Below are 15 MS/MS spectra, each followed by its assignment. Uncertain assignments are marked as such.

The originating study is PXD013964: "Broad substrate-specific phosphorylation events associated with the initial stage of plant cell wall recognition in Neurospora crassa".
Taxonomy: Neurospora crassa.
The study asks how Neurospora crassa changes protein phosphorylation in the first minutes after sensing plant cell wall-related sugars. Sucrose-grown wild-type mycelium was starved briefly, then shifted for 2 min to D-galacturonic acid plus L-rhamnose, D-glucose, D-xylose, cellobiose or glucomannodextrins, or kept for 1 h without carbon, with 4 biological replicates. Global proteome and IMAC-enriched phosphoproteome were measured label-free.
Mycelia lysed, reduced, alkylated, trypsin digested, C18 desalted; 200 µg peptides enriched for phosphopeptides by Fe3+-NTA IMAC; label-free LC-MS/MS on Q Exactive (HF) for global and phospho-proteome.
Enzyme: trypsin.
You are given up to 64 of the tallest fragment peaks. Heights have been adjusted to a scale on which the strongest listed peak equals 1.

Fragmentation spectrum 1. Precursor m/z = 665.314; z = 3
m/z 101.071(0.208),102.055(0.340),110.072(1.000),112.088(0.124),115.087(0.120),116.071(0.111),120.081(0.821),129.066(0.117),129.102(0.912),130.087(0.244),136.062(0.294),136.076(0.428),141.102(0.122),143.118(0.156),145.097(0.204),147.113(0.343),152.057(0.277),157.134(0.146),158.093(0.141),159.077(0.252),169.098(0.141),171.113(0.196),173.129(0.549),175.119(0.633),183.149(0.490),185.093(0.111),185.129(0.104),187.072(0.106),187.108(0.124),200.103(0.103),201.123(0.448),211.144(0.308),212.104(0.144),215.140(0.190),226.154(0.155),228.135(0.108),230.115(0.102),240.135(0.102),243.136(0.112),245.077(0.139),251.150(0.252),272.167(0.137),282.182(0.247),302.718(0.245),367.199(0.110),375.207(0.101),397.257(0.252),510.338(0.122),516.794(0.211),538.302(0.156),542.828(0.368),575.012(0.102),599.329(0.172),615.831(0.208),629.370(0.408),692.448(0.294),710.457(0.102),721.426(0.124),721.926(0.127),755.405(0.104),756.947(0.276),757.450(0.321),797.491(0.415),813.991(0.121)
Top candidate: NPS[+79.9663]LM[+15.9949]GSDEAVSSLLHLK, favoured; else NPSLM[+15.9949]GS[+79.9663]DEAVSSLLHLK, outside chance
Protein match: VAD-2 (vad-2, V5IP15)
Organism: Neurospora crassa
Annotation for the leading candidate: 110.07 Imm-H | 129.10 y1-H2O | 797.49 y7 | 147.11 y1 | 102.06 Imm-E | 692.45 y6-H2O | 397.26 y3 | 130.09 y1-NH3 | 212.10 b2 | 510.34 y4 | 710.46 y6

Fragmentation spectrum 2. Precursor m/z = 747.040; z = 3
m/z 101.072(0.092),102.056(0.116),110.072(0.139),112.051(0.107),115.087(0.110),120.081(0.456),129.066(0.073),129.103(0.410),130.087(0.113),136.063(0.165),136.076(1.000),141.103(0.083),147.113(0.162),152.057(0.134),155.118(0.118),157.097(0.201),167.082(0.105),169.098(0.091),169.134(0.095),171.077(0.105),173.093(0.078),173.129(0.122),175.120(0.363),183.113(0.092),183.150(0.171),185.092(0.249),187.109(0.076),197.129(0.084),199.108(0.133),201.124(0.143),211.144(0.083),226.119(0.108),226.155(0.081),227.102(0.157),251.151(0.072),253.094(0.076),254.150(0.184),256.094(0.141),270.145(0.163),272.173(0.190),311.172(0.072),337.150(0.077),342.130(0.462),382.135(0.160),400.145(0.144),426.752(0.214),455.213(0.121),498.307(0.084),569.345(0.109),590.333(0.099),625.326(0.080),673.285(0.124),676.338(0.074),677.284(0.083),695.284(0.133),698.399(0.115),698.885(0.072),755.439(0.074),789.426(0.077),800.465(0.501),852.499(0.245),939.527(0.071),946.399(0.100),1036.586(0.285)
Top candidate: RQS[+79.9663]ATAPATSSTSLPISIQSR, uncertain; else RQSAT[+79.9663]APATSSTSLPISIQSR, outside chance
Annotation for the leading candidate: 800.47 y7 | 175.12 y1 | 695.28 b6 | 946.40 b9-H2O | 590.33 y5 | 101.07 Imm-Q | 677.28 b6-H2O

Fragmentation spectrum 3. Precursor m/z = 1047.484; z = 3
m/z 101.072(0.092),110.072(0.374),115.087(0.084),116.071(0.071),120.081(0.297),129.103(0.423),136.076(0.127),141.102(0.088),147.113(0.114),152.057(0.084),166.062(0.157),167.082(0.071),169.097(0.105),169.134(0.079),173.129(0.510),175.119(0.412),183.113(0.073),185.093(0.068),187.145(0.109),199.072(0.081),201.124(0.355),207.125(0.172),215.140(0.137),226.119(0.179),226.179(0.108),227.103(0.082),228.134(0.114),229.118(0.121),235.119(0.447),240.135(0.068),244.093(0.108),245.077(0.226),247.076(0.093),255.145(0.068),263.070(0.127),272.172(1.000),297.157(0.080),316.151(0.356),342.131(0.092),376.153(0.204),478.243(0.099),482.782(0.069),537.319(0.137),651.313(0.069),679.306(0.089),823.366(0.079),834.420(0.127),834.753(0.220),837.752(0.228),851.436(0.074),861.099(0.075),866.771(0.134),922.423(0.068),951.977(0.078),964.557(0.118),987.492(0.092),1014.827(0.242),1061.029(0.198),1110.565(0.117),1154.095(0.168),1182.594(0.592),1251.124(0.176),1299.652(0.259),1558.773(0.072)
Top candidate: SLDEPHGSVFASTRPYFSNVENAPVS[+79.9663]PR, secure
Protein match: HSF-type DNA-binding domain-containing protein (hsf-2, Q7RV23)
Organism: Neurospora crassa
Annotation: 272.17 y2 | 1182.59 y22-H3PO4++ | 173.13 a2 | 235.12 internal PH | 175.12 y1 | 110.07 Imm-H | 316.15 b3 | 201.12 b2 | 120.08 Imm-F | 1299.65 y24-H3PO4++ | 1014.83 p-H3PO4+++ | 245.08 internal DE | 1061.03 y19-H3PO4++ | 1251.12 y23-H3PO4++ | 207.13 internal PH-CO | 537.32 y5-H3PO4 | 136.08 Imm-Y | 229.12 internal LD | 1110.57 y20-H3PO4++ | 244.09 internal EN | 169.10 internal AP | 478.24 internal PHGSV | 342.13 internal DEP | 987.49 y18-H3PO4++ | 679.31 b6 | 141.10 internal AP-CO | 227.10 internal EP | 823.37 b8 | 951.98 y17-H3PO4++ | 851.44 y8-H3PO4 | 183.11 b2-H2O | 1558.77 y14-H3PO4 | 651.31 a6 | 922.42 b9 | 255.15 y2-NH3

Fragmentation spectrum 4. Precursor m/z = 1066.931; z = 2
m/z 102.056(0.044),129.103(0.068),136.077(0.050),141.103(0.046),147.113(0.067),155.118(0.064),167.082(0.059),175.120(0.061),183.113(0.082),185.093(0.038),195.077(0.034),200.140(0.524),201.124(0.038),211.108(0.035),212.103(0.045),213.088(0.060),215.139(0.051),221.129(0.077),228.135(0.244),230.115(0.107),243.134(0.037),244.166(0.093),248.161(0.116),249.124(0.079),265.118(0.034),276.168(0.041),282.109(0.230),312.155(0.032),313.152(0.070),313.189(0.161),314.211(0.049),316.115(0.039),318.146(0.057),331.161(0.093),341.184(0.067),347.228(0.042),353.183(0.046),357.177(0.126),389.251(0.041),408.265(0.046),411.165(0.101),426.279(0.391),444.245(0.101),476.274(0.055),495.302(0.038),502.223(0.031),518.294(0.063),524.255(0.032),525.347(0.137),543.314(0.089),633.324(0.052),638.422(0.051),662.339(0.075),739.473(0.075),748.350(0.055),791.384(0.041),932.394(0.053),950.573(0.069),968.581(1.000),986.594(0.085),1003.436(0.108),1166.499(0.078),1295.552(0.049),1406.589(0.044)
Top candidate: TFS[+79.9663]PDVDDEQQEGEEVTK, probable
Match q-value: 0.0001
Protein match: Rrn9 domain-containing protein (NCU00926, Q7SFC1)
Organism: Neurospora crassa
Annotation: 248.16 y2 | 249.12 b2 | 221.13 a2 | 662.34 y6 | 129.10 y1-H2O | 147.11 y1 | 318.15 b3-H3PO4 | 476.27 y4 | 1406.59 y12 | 102.06 Imm-E | 347.23 y3 | 791.38 y7 | 524.26 y9++

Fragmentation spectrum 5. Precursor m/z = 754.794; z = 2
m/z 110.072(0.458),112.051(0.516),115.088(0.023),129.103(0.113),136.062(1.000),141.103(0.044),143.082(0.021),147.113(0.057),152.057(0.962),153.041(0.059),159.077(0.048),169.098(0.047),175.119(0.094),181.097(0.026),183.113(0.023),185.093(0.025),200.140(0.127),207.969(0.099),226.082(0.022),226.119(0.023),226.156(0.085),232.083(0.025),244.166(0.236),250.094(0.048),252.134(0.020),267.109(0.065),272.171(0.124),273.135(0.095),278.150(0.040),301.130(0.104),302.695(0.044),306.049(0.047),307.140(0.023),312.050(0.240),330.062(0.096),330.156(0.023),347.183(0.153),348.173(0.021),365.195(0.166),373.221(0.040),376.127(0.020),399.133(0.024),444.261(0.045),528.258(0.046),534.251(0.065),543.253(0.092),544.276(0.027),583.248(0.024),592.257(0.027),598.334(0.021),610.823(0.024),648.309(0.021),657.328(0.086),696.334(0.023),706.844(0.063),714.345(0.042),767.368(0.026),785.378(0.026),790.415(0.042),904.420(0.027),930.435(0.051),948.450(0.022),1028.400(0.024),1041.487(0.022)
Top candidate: NIHYAT[+79.9663]SSSGS[+79.9663]PK, outside chance; else NIHYATS[+79.9663]SSGS[+79.9663]PK, outside chance; else NIHY[+79.9663]ATSSSGS[+79.9663]PK, outside chance
Annotation for the leading candidate: 110.07 Imm-H | 244.17 y2 | 365.20 b3 | 347.18 b3-H2O | 200.14 a2 | 129.10 y1-H2O | 226.16 y2-H2O | 147.11 y1 | 528.26 b4 | 544.28 y6-H3PO4 | 348.17 b3-NH3

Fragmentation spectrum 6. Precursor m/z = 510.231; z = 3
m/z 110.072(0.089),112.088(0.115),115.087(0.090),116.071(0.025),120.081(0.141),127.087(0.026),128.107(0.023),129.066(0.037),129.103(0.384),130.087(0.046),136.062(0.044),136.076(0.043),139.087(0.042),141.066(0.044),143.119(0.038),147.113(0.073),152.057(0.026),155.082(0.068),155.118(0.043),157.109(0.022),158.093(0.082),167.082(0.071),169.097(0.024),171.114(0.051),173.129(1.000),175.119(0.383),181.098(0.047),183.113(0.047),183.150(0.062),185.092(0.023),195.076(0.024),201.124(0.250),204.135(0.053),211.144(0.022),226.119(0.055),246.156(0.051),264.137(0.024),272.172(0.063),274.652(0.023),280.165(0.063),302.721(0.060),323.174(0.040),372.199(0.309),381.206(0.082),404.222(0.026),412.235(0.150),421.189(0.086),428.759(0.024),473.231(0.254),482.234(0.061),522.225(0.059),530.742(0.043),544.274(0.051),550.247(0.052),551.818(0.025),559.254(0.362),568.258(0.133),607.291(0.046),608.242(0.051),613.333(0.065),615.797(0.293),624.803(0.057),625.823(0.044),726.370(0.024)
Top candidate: SLIGDSDGGRS[+79.9663]ASAR, probable; else SLIGDSDGGRSAS[+79.9663]AR, outside chance
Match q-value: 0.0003
Protein match: MIF4G domain-containing protein (NCU07868, U9WGE0)
Organism: Neurospora crassa
Annotation for the leading candidate: 173.13 a2 | 175.12 y1 | 559.25 y12-H3PO4++ | 372.20 y8-H3PO4++ | 615.80 y13-H3PO4++ | 473.23 y10-H3PO4++ | 201.12 b2 | 112.09 Imm-R-NH3 | 421.19 y8++ | 158.09 y1-NH3 | 246.16 y2 | 171.11 internal IG | 608.24 y12++ | 183.11 b2-H2O | 530.74 y11-H3PO4++ | 143.12 internal IG-CO | 404.22 y4 | 157.11 y1-H2O

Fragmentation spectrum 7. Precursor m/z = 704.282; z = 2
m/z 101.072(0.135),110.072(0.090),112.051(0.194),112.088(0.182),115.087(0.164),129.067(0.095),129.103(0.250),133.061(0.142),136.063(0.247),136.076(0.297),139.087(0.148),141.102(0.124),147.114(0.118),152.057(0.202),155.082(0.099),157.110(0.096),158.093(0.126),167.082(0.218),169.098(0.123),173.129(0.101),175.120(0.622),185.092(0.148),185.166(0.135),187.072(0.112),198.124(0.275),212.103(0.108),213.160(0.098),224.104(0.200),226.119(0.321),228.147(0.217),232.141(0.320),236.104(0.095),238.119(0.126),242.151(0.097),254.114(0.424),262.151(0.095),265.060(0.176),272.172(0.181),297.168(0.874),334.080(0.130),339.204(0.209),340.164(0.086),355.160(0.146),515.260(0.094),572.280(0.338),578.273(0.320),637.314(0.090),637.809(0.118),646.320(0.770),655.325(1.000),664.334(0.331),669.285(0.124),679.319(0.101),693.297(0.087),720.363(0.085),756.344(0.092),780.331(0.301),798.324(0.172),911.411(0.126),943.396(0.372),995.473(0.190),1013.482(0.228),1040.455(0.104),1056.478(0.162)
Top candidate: S[+79.9663]PSLYSDANMSR, probable; else SPS[+79.9663]LYSDANMSR, outside chance
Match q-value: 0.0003
Protein match: DUF7598 domain-containing protein (NCU01697, Q1K5H2)
Organism: Neurospora crassa
Annotation for the leading candidate: 175.12 y1 | 254.11 b3-H3PO4 | 943.40 y8 | 578.27 y5 | 780.33 y7 | 136.08 Imm-Y | 167.08 b2-H3PO4 | 112.09 Imm-R-NH3 | 265.06 b2 | 1056.48 y9 | 334.08 b3-H2O | 158.09 y1-NH3 | 157.11 y1-H2O | 262.15 y2 | 693.30 y6

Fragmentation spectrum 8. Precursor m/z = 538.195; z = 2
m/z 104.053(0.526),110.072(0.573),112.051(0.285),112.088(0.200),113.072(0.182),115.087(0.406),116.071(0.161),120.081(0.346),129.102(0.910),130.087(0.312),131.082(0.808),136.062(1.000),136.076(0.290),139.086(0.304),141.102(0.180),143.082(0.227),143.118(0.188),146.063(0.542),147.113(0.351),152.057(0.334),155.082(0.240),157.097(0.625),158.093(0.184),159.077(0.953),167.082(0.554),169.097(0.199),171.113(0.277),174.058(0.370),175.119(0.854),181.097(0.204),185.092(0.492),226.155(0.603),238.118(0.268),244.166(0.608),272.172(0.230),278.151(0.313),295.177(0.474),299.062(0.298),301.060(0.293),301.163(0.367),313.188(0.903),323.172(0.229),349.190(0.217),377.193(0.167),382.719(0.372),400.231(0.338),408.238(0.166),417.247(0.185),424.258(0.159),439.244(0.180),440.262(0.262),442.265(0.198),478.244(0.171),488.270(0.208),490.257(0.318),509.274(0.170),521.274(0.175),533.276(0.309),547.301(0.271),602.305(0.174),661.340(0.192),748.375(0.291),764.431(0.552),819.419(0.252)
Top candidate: [+42.0106]-MDSS[+79.9663]PSAMK, favoured; else [+42.0106]-MDS[+79.9663]SPSAMK, outside chance
Protein match: Transcription factor Tos4 (NCU11322, A7UWT1)
Organism: Neurospora crassa
Annotation for the leading candidate: 129.10 y1-H2O | 146.06 a1 | 104.05 Imm-M | 174.06 b1 | 147.11 y1 | 278.15 y2 | 130.09 y1-NH3 | 533.28 y5 | 349.19 y3 | 602.31 y6-H3PO4

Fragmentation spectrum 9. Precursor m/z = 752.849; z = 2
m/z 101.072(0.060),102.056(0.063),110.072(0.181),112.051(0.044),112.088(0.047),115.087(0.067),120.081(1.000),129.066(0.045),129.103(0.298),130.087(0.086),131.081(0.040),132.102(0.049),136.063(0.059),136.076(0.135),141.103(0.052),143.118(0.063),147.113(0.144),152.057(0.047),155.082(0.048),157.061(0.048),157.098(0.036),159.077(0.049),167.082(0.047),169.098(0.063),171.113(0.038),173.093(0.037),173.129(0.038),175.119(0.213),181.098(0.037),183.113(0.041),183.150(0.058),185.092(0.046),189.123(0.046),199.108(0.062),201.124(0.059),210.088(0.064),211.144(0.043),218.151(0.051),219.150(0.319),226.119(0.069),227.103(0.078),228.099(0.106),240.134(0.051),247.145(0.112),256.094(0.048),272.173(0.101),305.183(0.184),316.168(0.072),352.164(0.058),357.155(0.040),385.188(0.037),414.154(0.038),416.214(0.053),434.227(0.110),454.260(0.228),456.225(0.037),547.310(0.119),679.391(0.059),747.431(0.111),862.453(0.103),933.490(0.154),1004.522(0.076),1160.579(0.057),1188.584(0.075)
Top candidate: VFS[+79.9663]SAADSLLESAK, favoured; else VFSS[+79.9663]AADSLLESAK, outside chance
Protein match: Hemolysin-III channel protein Izh2 (NCU04987, Q7S0E1)
Organism: Neurospora crassa
Annotation for the leading candidate: 120.08 Imm-F | 219.15 a2 | 129.10 y1-H2O | 305.18 y3 | 933.49 y9 | 147.11 y1 | 547.31 y5 | 247.15 b2 | 747.43 y7 | 434.23 y4 | 862.45 y8 | 130.09 y1-NH3 | 1004.52 y10 | 316.17 b3-H3PO4 | 102.06 Imm-E | 201.12 y2-NH3 | 1160.58 y12-H3PO4 | 416.21 y4-H2O | 218.15 y2 | 159.08 internal SA | 131.08 internal SA-CO

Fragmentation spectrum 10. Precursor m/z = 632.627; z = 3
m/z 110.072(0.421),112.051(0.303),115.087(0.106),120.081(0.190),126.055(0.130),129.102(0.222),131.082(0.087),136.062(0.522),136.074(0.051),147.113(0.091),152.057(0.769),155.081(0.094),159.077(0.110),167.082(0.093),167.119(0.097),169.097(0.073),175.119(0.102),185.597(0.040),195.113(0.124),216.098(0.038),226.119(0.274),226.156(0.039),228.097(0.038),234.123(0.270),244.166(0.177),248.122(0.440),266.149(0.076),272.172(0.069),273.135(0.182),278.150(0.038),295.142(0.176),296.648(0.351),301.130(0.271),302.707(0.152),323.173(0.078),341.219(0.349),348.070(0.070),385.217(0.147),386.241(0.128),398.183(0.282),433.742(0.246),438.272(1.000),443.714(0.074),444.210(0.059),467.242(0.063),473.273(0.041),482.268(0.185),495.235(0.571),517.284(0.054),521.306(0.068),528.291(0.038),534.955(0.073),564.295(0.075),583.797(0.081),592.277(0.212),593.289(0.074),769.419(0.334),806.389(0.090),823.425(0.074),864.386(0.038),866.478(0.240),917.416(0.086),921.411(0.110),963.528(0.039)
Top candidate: HYPPPPQSAGSSAT[+79.9663]PPPK, uncertain; else HYPPPPQSAGS[+79.9663]SATPPPK, outside chance; else HYPPPPQSAGSS[+79.9663]ATPPPK, outside chance
Protein match: Altered inheritance of mitochondria protein 24, mitochondrial (NCU04645, Q1K6G9)
Organism: Neurospora crassa
Annotation for the leading candidate: 438.27 y4 | 495.24 b4 | 248.12 b4++ | 110.07 Imm-H | 296.65 b5++ | 341.22 y3 | 398.18 b3 | 226.12 internal PQ | 301.13 b2 | 129.10 y1-H2O | 273.14 a2 | 244.17 y2 | 195.11 internal PP | 159.08 internal SA | 921.41 y9 | 167.12 internal PP-CO | 147.11 y1 | 131.08 internal SA-CO | 323.17 internal PPQ | 823.43 y9-H3PO4 | 443.71 b8-H2O++ | 521.31 y5-H3PO4 | 467.24 a4 | 444.21 b8-NH3++ | 136.07 Imm-Y | 226.16 y2-H2O | 216.10 internal QS | 864.39 y8

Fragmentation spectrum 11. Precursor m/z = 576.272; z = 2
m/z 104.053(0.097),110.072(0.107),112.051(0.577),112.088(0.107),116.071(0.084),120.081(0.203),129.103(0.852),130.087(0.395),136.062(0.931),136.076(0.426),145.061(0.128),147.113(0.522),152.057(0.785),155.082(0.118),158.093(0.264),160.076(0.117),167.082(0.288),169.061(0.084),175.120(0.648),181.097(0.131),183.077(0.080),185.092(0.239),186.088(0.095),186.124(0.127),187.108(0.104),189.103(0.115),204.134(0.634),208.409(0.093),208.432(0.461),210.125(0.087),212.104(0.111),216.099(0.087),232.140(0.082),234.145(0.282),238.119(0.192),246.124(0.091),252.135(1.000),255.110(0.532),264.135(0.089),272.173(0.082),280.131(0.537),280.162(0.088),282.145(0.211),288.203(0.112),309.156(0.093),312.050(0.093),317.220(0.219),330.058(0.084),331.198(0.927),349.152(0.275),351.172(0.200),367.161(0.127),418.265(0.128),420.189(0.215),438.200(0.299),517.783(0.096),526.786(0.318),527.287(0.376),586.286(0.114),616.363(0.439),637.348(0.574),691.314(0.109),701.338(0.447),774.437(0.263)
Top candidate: [+42.0106]-AS[+79.9663]PSAPTTLGK, secure
Protein match: Cell division control protein (NCU02776, Q7SE18)
Organism: Neurospora crassa
Annotation: 129.10 y1-H2O | 204.13 y2 | 280.13 b3-H3PO4 | 147.11 y1 | 616.36 y6 | 130.09 y1-NH3 | 527.29 p-H3PO4++ | 438.20 b5-H3PO4 | 774.44 y8 | 317.22 y3 | 418.27 y4 | 186.12 y2-H2O | 367.16 b4-H3PO4 | 187.11 y2-NH3 | 183.08 b2-H3PO4

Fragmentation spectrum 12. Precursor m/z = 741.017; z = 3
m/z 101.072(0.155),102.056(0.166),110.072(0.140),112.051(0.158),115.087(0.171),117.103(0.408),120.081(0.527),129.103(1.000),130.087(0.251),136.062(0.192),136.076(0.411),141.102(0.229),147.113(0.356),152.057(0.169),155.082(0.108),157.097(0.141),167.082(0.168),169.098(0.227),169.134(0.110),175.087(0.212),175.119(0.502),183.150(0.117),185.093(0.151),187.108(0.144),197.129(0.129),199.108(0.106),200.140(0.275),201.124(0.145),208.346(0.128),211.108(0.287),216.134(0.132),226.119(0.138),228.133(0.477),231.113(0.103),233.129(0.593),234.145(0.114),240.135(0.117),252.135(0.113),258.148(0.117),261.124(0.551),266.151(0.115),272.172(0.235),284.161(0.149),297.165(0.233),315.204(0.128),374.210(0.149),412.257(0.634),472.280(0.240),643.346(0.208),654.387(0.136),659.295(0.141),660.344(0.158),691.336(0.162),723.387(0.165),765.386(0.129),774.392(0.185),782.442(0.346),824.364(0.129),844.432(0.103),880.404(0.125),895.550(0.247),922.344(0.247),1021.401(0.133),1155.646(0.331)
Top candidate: RAS[+79.9663]PSGNDGVVDGSDVSKPPAK isolated at M+1, probable
Annotation: 129.10 y1-H2O | 412.26 y4 | 147.11 y1 | 200.14 y2-H2O | 130.09 y1-NH3 | 922.34 b9 | 297.17 b3-H3PO4 | 201.12 y2-NH3 | 824.36 b9-H3PO4 | 315.20 y3

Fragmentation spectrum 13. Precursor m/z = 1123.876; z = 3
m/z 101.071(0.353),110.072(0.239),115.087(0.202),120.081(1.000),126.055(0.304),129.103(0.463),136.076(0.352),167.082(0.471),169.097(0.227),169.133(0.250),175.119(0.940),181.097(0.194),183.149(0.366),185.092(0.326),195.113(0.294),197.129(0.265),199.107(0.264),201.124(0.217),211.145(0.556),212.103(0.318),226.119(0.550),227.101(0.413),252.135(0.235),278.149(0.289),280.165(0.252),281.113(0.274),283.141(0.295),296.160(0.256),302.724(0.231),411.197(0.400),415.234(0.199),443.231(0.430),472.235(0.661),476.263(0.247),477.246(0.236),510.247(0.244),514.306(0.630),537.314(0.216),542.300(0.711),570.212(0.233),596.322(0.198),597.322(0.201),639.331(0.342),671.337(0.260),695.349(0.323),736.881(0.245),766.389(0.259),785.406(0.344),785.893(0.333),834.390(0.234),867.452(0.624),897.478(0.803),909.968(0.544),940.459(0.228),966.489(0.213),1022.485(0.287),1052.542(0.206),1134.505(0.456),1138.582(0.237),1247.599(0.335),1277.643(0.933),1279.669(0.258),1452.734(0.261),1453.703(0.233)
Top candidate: RTLSSPFDDDIPSIASPPPGT[+79.9663]PGSPPTVNVDR, favoured; else RTLSSPFDDDIPSIASPPPGTPGS[+79.9663]PPTVNVDR, outside chance
Protein match: alpha-1,3-glucan synthase (NCU02478, Q7SG86)
Organism: Neurospora crassa
Annotation for the leading candidate: 120.08 Imm-F | 175.12 y1 | 897.48 y8 | 1134.51 b10 | 785.41 y16-H3PO4++ | 1247.60 b11 | 195.11 y3++ | 278.15 internal PPT-H2O | 296.16 internal PPT | 736.88 y15-H3PO4++ | 510.25 b9++ | 1138.58 y11 | 252.14 y4++ | 834.39 y16++ | 940.46 b18-NH3++ | 966.49 y9-H2O

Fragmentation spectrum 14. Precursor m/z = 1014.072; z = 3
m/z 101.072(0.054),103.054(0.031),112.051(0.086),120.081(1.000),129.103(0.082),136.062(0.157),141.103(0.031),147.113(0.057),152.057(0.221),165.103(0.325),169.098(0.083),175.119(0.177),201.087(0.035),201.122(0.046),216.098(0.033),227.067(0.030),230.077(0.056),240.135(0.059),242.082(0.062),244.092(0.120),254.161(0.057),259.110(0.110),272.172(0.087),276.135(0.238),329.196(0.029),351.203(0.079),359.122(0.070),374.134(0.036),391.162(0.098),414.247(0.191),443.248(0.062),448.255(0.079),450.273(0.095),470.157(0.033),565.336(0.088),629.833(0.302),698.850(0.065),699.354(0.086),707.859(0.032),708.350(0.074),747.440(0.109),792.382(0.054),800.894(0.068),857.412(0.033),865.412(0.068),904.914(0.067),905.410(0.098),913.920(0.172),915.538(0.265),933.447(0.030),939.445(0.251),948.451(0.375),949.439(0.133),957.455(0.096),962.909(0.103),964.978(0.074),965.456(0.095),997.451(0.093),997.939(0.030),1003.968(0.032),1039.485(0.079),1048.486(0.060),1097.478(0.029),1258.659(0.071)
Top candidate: FQDNEDAEPS[+79.9663]EGESS[+79.9663]PFEEVSRPAAR, favoured; else FQDNEDAEPS[+79.9663]EGES[+79.9663]SPFEEVSRPAAR, outside chance
Protein match: Coronin (crn, Q7RXM4)
Organism: Neurospora crassa
Annotation for the leading candidate: 120.08 Imm-F | 629.83 y11++ | 276.14 b2 | 414.25 y4 | 175.12 y1 | 259.11 b2-NH3 | 391.16 b3 | 1258.66 y11 | 359.12 internal DNE | 865.41 y16-H3PO4++ | 800.89 y15-H3PO4++ | 443.25 y8++ | 240.14 internal PAA | 101.07 Imm-Q | 374.13 b3-NH3 | 707.86 y13-H3PO4++ | 1097.48 y20-H3PO4++ | 329.20 y6++

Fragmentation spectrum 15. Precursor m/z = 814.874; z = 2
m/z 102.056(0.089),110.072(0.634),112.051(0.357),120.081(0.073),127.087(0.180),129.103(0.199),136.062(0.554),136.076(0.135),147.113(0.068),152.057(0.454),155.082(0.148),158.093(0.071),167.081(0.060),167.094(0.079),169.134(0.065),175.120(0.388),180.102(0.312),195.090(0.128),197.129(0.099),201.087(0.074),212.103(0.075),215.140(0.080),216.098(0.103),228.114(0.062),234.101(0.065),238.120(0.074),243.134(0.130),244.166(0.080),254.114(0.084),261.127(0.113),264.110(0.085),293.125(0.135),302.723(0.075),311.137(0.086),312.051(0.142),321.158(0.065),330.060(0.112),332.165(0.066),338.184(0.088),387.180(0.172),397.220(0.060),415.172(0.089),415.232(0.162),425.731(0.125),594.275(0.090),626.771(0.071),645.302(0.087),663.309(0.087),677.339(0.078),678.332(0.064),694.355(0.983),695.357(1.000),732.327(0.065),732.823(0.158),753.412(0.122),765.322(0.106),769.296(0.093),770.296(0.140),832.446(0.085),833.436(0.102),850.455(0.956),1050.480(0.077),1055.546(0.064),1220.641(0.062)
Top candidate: GPSS[+79.9663]PSSVPPGGPNVGR, favoured; else GPS[+79.9663]SPSSVPPGGPNVGR, outside chance
Protein match: 1-phosphatidylinositol 4-kinase (stt4, Q7SCR6)
Organism: Neurospora crassa
Annotation for the leading candidate: 850.46 y9 | 175.12 y1 | 127.09 a2 | 155.08 b2 | 425.73 y9++ | 833.44 y9-NH3 | 311.14 b4-H3PO4 | 212.10 internal PGG | 158.09 y1-NH3 | 1220.64 y13